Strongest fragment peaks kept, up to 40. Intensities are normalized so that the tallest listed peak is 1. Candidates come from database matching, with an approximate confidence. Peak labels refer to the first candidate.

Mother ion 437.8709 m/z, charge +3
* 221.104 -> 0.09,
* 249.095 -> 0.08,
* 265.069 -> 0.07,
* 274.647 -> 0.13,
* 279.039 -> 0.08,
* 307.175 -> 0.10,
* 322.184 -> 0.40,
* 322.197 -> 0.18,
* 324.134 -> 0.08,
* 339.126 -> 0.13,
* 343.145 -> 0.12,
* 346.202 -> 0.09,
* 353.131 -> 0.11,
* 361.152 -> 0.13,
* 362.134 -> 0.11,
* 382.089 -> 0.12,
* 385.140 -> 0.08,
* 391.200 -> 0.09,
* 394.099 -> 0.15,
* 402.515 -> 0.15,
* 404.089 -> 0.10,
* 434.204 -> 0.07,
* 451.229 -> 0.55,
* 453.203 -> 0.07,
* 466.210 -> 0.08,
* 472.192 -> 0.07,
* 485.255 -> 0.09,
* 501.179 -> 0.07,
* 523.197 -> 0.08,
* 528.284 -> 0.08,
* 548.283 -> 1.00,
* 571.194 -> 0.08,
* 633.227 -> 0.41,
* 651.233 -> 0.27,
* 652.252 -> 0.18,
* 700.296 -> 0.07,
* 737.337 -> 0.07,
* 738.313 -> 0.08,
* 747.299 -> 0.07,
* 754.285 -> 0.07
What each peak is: 322.18 (y2) | 451.23 (y3) | 548.28 (y4) | 274.65 (y4^2) | 324.13 (b3) | 651.23 (b6) | 434.20 (y3-NH3) | 249.10 (b2-H2O) | 633.23 (b6-H2O)
Best hit: EHGPDDLPEFR
Conf.: near certain, 99%
Runners-up: n/a
Mods: none; Chemical formula: C57H82N16O20; Precursor mass error: +1.3 ppm; Species: Caulobacter vibrioides; Precursor neutral mass: 1310.591 Da

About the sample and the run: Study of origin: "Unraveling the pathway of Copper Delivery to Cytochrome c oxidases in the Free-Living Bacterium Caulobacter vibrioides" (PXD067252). The sample derives from Caulobacter vibrioides NA1000. Conditions of this sample: strain: NA1000; material: whole cells. Digestion protease: trypsin. Mass spectrometer used: timsTOF Pro.